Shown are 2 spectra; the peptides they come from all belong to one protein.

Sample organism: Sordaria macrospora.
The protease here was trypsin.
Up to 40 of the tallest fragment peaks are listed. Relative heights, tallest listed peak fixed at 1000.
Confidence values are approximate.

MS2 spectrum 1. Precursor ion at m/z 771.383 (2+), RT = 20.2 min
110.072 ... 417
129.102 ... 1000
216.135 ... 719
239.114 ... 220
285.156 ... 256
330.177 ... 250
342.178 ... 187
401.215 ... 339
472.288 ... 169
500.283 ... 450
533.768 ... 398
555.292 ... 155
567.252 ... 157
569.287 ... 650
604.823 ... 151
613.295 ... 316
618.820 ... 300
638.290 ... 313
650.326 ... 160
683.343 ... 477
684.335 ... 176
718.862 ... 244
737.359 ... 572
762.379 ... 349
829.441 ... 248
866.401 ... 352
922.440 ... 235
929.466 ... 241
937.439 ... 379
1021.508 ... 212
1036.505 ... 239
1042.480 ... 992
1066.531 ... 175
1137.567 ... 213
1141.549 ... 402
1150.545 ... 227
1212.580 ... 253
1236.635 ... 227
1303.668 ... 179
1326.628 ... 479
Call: SKNAVSEAAAHAVEAS 99%
Fragment assignments: y11+ 1042.480, b2+ 216.135, b12++ 569.287, y8-H2O+ 737.359, y14+ 1326.628, b14++ 683.343, b5+ 500.283, immonium H 110.072, y12+ 1141.549, b11++ 533.768, y10-H2O+ 937.439, p-H2O++ 762.379, b4+ 401.215, y6+ 613.295, b13++ 618.820, internal-NAV 285.156, y13+ 1212.580, b3+ 330.177, b15++ 718.862, b10+ 929.466, b13+ 1236.635, b12+ 1137.567, y7+ 684.335, b11+ 1066.531, a5+ 472.288

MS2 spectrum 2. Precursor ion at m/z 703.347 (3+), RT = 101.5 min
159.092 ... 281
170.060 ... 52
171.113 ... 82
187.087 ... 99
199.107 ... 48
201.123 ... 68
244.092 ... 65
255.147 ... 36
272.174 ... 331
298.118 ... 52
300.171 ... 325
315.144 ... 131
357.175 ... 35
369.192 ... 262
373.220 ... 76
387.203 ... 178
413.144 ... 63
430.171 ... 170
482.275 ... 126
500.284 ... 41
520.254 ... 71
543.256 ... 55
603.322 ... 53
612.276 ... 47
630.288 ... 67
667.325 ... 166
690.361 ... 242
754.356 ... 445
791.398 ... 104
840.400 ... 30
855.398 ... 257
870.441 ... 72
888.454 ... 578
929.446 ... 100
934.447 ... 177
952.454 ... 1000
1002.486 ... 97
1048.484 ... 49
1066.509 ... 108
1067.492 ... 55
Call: LWSIWQDLNPTSFM[+15.9949]TPR 99%
Fragment assignments: y8+ 952.454, y8-CH4SO+ 888.454, y6+ 754.356, y2+ 272.174, b2+ 300.171, immonium W 159.092, b3-H2O+ 369.192, y7+ 855.398, y6-CH4SO+ 690.361, b3+ 387.203, y8-H2O+ 934.447, internal-WQD 430.171, y5+ 667.325, internal-WQ 315.144, b4-H2O+ 482.275, y9+ 1066.509, b7+ 929.446, internal-PT-CO 171.113, y3+ 373.220, y4+ 520.254, internal-SI 201.123, internal-QD 244.092, internal-IWQD 543.256, y5-CH4SO+ 603.322, y9-H2O+ 1048.484, internal-PT 199.107, b4+ 500.284, y2-NH3+ 255.147, internal-QDL 357.175

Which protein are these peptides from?
tyrosinase (SMACR_01459, A0A8S8ZTB1).

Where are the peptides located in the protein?
LWSIWQDLNPTSFMTPR (386-402), SKNAVSEAAAHAVEAS (509-524).

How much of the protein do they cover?
33 of 744 amino acid residues (4%).